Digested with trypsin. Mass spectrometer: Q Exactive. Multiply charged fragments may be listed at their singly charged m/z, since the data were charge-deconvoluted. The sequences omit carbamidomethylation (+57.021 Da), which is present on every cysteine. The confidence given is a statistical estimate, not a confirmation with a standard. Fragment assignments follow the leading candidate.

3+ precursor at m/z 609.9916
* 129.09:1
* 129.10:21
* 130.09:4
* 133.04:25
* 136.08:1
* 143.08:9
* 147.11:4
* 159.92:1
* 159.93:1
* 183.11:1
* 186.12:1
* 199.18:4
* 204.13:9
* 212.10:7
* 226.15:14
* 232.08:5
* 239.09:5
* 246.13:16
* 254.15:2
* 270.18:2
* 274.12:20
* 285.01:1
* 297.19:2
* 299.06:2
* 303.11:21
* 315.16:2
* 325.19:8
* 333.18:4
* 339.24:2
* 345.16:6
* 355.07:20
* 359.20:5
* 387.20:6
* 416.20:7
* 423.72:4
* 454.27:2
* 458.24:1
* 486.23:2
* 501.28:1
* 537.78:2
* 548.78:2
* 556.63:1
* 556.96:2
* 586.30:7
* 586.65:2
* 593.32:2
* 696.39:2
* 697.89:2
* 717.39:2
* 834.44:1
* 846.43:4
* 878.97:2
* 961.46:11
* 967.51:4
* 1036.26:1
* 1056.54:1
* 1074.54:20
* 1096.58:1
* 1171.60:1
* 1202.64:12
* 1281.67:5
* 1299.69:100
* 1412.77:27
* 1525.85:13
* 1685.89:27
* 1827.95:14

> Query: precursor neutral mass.
Evaluating 3 × (m/z − 1.00728) gives 1826.953 Da.

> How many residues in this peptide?
A total of 16 residues.

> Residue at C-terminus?
Residue: lysine (K).

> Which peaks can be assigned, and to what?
{"y(1)-H2O": 129.10, "y(1)-NH3": 130.09, "imm. C(cam)": 133.04, "b(2)": 143.08, "y(1)": 147.11, "y(2)-H2O": 186.12, "y(2)": 204.13, "int(PK)": 226.15, "int(AC)": 232.08, "int(CL-CO)": 246.13, "int(CL)": 274.12, "b(3)": 303.11, "y(3)-H2O": 315.16, "y(3)": 333.18, "int(LPK)": 339.24, "int(ACL)": 345.16, "y(6)++": 359.20, "int(CLL)": 387.20, "b(4)": 416.20, "y(7)++": 423.72, "int(ACLL)": 458.24, "y(9)++": 537.78, "y(5)-H2O": 586.30, "int(PKLDEL)": 696.39, "y(12)-H2O++": 697.89, "y(6)": 717.39, "y(14)-H2O++": 834.44, "y(7)": 846.43, "y(15)++": 878.97, "y(8)": 961.46, "y(9)-H2O": 1056.54, "y(9)": 1074.54, "y(10)": 1202.64, "y(11)-H2O": 1281.67, "y(11)": 1299.69, "y(12)": 1412.77, "y(13)": 1525.85, "y(14)": 1685.89, "prec": 1827.95}

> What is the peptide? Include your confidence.
AACLLPKLDELRDEGK - firm

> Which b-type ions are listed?
b2, b3 and b4.

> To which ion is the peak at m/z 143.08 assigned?
m/z 143.08 corresponds to b(2), i.e. the first 2 residues (AA), charge 1+.

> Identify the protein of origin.
Albumin (ALB, P02768), residues 199 to 214.